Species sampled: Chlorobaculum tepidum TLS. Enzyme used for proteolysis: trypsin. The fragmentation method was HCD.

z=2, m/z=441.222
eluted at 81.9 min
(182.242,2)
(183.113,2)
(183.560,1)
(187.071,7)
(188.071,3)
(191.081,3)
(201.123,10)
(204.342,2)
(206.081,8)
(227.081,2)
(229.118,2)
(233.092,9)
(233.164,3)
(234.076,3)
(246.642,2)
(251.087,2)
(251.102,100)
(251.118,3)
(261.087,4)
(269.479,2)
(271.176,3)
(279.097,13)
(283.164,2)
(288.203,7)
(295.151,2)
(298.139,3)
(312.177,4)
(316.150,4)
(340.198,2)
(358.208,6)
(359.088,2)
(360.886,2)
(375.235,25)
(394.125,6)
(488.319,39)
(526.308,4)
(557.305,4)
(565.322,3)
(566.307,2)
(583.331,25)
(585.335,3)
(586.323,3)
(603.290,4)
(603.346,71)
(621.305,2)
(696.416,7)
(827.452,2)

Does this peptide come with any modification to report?
Modifications to report: none.

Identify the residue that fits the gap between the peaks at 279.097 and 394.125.
Between the peaks lies a gap of 115.028, matching aspartate (D), for which the residue mass is 115.027.

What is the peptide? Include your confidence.
1. DYDISIR - confident

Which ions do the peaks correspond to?
m/z 183.113: internal-IS-H2O
m/z 201.123: internal-IS
m/z 229.118: internal-DI
m/z 251.102: a2+
m/z 261.087: b2-H2O+
m/z 271.176: y2-NH3+
m/z 279.097: b2+
m/z 288.203: y2+
m/z 298.139: internal-DIS-H2O
m/z 316.150: internal-DIS
m/z 358.208: y3-NH3+
m/z 375.235: y3+
m/z 394.125: b3+
m/z 488.319: y4+
m/z 585.335: y5-H2O+
m/z 586.323: y5-NH3+
m/z 603.346: y5+